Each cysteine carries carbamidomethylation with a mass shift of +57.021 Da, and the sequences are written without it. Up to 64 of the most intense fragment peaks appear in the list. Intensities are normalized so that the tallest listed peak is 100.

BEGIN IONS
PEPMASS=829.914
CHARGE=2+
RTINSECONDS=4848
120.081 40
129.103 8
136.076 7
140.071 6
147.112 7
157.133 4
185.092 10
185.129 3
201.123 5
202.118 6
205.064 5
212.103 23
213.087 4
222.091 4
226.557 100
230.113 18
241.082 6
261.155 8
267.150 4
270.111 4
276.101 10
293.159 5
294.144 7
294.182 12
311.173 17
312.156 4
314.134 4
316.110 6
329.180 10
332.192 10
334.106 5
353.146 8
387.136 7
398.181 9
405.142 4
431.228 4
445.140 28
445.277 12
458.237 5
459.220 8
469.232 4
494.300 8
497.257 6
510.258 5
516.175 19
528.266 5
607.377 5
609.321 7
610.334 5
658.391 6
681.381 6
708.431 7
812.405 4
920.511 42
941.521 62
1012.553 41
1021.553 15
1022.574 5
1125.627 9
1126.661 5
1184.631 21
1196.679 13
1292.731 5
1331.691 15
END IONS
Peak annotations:
147.112	y1
261.155	y3
332.192	y4
445.277	y5
658.391	y7
941.521	y9
1012.553	y10
1125.627	y11
1196.679	y12
316.110	b3
129.103	y1-H2O
241.082	b2-H2O
445.140	b4-H2O
516.175	b5-H2O
276.101	GM(ox)A internal
334.106	EGM(ox) internal
398.181	PWN internal
405.142	EGM(ox)A internal
610.334	PWNVL internal
Candidate sequences:
1. EEGM(ox)ALAPWNVLAGGK, 99%
Mods: oxidation on M4
Monoisotopic mass: 1657.8134 Da
Bonds covered: 10 of 15
Observed mass: 1657.813 Da
Order not fixed by the main ion series: E1-G3, P8-W9, N10-V11
Likely interfering peptide: QTVFYTPDTITVFK (2+, m/z 830.44): b2 230.113, y2 294.182, b3 329.180, y5 607.377, y6 708.431, y8 920.511, y9 1021.553, y11 1331.691

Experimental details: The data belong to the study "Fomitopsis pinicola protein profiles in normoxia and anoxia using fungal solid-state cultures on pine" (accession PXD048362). This sample is of Fomitopsis pinicola origin. For digestion, trypsin was used. MS instrument: Orbitrap Exploris 480.